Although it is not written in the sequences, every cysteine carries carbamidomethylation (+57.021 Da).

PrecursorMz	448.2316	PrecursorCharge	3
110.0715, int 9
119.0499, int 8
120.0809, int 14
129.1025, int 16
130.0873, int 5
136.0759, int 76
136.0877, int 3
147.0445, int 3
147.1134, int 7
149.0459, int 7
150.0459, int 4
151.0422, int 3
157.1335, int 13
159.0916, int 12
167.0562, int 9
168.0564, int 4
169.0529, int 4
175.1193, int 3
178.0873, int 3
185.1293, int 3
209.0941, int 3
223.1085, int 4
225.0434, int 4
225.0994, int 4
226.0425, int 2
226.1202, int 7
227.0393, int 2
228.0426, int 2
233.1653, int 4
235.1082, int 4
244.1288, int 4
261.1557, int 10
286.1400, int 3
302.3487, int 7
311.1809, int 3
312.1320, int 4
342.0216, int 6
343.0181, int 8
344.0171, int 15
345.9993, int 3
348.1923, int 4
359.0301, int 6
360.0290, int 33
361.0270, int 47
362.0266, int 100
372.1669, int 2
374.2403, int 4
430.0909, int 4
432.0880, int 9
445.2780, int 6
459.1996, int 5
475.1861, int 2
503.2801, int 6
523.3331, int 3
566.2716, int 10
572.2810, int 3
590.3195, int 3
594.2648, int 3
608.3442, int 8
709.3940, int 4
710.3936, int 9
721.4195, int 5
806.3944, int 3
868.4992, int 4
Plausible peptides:
1) YSSHFLYALNK | 0.99
Modified residues: none
Monoisotopic mass: 1341.6717 Da
Error: +0.9 ppm
Matched intensity: 34%
Precursor neutral mass: 1341.673 Da
Labelled peaks: 147.1134 y1, 261.1557 y2, 374.2403 y3, 445.2780 y4, 608.3442 y5, 721.4195 y6, 868.4992 y7, 503.2801 y8++, 590.3195 y10++, 475.1861 b4, 129.1025 y1-H2O, 130.0873 y1-NH3, 244.1288 y2-NH3, 223.1085 a2, 312.1320 internal SSH, 348.1923 internal LYA, 372.1669 internal SHF, 459.1996 internal SSHF, 110.0715 imm(H), 120.0809 imm(F), 136.0759 imm(Y)

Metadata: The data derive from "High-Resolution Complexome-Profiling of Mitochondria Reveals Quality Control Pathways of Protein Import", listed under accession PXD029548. The sample analysed here came from Saccharomyces cerevisiae. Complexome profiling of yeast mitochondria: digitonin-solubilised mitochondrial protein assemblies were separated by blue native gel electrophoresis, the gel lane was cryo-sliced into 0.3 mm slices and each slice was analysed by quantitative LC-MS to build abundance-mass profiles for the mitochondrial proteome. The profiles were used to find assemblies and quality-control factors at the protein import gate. Experimental condition: material: isolated mitochondria; extract: digitonin-solubilised protein complexes, blue native gel slice; fraction: gel slice 113. Peptides were produced with trypsin as the protease. Acquisition was done on Orbitrap Exploris 480.